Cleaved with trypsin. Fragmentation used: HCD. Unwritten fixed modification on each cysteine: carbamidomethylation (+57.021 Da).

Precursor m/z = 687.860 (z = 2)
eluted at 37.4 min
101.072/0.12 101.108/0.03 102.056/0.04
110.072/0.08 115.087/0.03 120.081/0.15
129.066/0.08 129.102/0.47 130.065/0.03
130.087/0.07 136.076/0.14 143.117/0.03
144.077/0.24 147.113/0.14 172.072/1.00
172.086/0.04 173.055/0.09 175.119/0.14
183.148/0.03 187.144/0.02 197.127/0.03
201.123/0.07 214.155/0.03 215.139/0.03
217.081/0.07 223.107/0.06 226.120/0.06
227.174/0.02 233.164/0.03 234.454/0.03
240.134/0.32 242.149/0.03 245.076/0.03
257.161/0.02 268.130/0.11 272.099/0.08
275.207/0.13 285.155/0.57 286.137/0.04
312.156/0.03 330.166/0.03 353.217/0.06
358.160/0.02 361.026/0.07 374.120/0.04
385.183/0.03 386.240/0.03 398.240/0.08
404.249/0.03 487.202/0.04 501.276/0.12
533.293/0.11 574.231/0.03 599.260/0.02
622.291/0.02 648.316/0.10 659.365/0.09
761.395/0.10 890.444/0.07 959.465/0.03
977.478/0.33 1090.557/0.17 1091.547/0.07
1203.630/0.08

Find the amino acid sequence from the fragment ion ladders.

Precursor m/z = 687.860, charge = 2+, neutral mass = 1373.705 Da.

y ladder as read from the C-terminus, with water plus a proton (19.018) as the base:
y1 147.113: +128.095 = K
y2 275.207: +128.094 = K
y3 404.249: +129.042 = E
y4 533.293: +129.044 = E
y5 648.316: +115.023 = D
y6 761.395: +113.079 = L/I
y7 890.444: +129.049 = E
y8 977.478: +87.034 = S
y9 1090.557: +113.079 = L/I
y10 1203.630: +113.073 = L/I
The whole peptide (MH+) lies 171.08 above the last y ion, matching maybe G + N; order not shown

Here is the b series, read from the N-terminus and starting from a proton (1.007):
b(n) 172.072: +171.065 = maybe G + N; order not shown
b(n) 285.155: +113.083 = L/I
b(n) 398.240: +113.085 = L/I

Partial sequence: <gap 171.065>LLSELDEEKK. Any L could be I.

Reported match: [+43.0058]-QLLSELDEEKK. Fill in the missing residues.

171.065 = [+43.0058]-Q (calculated 171.064)
Peptide mass: 1373.704 Da (calculated).

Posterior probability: 99%
Ion assignments: 172.072 b1, 285.155 b2, 129.102 y1-H2O, 977.478 y8, 144.077 a1, 1090.557 y9, 147.113 y1, 275.207 y2, 101.072 imm. Q, 268.130 b2-NH3, 533.293 y4, 761.395 y6, 648.316 y5, 398.240 b3, 1203.630 y10, 890.444 y7, 130.087 y1-NH3, 217.081 int(SE), 201.123 int(LS), 374.120 int(DEE), 102.056 imm. E, 487.202 int(ELDE), 312.156 int(LSE-H2O), 330.166 int(LSE), 959.465 y8-H2O, 101.108 imm. K, 386.240 y3-H2O, 245.076 int(DE), 404.249 y3, 358.160 int(ELD), 227.174 int(LL), 257.161 a2